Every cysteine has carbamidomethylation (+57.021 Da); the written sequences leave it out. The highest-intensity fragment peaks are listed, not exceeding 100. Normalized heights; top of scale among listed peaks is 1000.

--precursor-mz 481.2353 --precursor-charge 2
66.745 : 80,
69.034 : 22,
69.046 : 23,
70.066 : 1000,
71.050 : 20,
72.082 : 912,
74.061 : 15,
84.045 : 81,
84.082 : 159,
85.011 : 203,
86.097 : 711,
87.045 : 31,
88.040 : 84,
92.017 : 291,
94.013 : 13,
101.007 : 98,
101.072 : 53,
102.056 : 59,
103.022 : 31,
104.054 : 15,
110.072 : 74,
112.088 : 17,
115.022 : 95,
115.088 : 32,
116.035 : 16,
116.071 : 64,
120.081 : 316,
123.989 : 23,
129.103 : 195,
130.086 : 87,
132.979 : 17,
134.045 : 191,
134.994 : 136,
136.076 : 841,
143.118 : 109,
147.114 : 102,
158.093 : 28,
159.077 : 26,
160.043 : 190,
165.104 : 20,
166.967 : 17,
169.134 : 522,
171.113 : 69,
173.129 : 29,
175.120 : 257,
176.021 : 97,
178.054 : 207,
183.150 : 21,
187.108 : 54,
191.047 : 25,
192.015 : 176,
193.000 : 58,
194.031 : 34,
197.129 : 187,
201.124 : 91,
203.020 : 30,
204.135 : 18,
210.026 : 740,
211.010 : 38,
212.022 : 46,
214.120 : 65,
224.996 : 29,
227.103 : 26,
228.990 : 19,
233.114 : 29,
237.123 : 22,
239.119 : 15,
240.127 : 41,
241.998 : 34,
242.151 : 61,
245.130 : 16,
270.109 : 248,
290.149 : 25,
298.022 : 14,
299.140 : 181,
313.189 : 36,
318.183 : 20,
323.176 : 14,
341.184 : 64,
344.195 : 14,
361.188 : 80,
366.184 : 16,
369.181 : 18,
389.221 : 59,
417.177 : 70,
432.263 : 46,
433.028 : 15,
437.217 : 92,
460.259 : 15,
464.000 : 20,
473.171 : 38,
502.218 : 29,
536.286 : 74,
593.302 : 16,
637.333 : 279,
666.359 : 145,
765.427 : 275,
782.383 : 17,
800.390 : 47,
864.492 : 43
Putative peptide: VAAAFPGDVD - uncertain, 60%
Measured neutral mass: 960.456 Da
Marked peaks: 70.066 = immonium P, 72.082 = immonium V, 120.081 = immonium F, 270.109 = int(PGD), 134.045 = y1, 143.118 = a2, 88.040 = immonium D, 361.188 = int(AAAF), 417.177 = int(FPGD), 171.113 = b2, 214.120 = int(AAA), 242.151 = b3, 432.263 = a5, 313.189 = b4, 502.218 = y5, 233.114 = y2, 290.149 = int(AAF), 369.181 = int(PGDV), 116.035 = y1-H2O, 460.259 = b5

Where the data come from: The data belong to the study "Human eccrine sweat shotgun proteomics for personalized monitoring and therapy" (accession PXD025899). Organism: Homo sapiens. Conditions of this sample: material: eccrine sweat; clinical group: healthy. The proteins had been digested by trypsin. Acquisition was done on Q Exactive Plus. Charge deconvolution was applied to those fragments whose charge was readable.